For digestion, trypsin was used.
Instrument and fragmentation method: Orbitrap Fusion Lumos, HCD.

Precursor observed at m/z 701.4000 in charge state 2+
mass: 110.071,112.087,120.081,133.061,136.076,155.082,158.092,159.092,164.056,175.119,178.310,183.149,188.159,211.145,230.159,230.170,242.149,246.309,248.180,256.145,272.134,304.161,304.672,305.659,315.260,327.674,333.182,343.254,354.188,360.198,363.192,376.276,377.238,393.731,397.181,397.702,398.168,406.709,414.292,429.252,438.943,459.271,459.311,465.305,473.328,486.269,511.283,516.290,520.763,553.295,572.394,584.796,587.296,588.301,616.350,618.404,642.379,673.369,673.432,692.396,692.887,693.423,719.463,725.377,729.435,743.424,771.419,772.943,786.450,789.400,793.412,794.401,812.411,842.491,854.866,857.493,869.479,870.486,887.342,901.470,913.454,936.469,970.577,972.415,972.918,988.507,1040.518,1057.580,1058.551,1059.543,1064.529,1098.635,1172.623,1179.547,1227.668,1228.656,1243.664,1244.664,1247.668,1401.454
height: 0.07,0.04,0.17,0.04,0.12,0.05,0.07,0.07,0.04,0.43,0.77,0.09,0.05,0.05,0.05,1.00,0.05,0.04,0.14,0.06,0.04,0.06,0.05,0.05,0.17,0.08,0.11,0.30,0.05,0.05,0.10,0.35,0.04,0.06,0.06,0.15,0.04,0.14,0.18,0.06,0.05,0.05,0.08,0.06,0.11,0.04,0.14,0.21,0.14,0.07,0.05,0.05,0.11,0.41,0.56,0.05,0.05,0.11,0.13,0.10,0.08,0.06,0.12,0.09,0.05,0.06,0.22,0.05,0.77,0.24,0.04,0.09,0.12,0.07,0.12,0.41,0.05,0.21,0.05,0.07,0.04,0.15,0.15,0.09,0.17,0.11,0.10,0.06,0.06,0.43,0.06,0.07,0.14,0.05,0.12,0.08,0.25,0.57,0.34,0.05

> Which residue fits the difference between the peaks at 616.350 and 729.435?
The step is 113.085; leucine or isoleucine (L/I) has residue mass 113.084 and matches it.

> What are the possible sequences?
* (tmt)-LASDLGALQER (confidence 99%)

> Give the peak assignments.
immonium R-NH3 = 112.087; y1-NH3 = 158.092; y1 = 175.119; whole tag = 230.170; LGA internal = 242.149; y2 = 304.161; a1 = 315.260; b1 = 343.254; y7^2 = 393.731; b2 = 414.292; a3 = 473.328; b4 = 616.350; y6 = 673.369; precursor-H2O^2 = 692.396; precursor-NH3^2 = 692.887; b5 = 729.435; b6 = 786.450; b7 = 857.493; y8 = 901.470; b8 = 970.577; y9 = 988.507; y10 = 1059.543; b9 = 1098.635; b10 = 1227.668